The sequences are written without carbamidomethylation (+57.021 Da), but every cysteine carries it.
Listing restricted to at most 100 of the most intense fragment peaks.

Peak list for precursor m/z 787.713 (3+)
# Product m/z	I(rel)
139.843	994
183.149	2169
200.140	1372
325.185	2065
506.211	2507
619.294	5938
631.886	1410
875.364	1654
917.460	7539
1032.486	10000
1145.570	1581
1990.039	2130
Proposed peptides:
1. VTFNWEDPLNLDGQLLDDEK: good
Formula: C105H157N25O37; Share of listed intensity explained: 79%; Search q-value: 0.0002; Source protein: glutaryl-CoA dehydrogenase (ETF) (LOC113498745, A0A7E5W243); Neutral mass: 2360.117 Da; Order not fixed by the main ion series: V1-N10, G13-L15, D17-K20
Interpreted peaks:
m/z 506.211: y4+
m/z 619.294: y5+
m/z 917.460: y8+
m/z 1032.486: y9+
m/z 1145.570: y10+
m/z 875.364: b7-NH3+
m/z 325.185: int. PLN

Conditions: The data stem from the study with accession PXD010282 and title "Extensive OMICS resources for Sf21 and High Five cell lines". The study covers Spodoptera frugiperda and Trichoplusia ni. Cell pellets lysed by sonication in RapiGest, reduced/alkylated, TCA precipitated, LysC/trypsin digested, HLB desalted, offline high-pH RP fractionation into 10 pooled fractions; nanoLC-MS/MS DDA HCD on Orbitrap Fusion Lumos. Digestion enzyme: trypsin. Note that fragments of known charge are reported as if singly charged.